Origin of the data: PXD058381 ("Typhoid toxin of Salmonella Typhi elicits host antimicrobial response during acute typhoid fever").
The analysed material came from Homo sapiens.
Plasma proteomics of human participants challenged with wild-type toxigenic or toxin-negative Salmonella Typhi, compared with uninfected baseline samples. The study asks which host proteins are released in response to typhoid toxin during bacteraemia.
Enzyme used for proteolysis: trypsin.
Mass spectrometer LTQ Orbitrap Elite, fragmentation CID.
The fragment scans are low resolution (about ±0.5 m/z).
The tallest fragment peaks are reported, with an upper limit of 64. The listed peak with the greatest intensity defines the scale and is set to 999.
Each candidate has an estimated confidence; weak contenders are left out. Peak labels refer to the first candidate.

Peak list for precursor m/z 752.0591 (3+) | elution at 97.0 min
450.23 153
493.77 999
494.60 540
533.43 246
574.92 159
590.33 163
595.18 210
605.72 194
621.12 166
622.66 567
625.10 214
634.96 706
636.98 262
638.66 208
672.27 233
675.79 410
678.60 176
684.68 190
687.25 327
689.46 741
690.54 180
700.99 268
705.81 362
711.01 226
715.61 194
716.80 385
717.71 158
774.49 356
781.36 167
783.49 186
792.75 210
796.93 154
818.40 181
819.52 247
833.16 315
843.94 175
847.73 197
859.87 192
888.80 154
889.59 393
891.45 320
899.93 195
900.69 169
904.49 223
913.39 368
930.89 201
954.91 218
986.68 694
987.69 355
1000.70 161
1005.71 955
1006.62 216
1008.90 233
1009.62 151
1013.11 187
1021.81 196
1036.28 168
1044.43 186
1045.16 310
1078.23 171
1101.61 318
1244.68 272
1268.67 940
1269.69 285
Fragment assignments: none
Peptide matches: unassigned
Precursor neutral mass: 2253.155 Da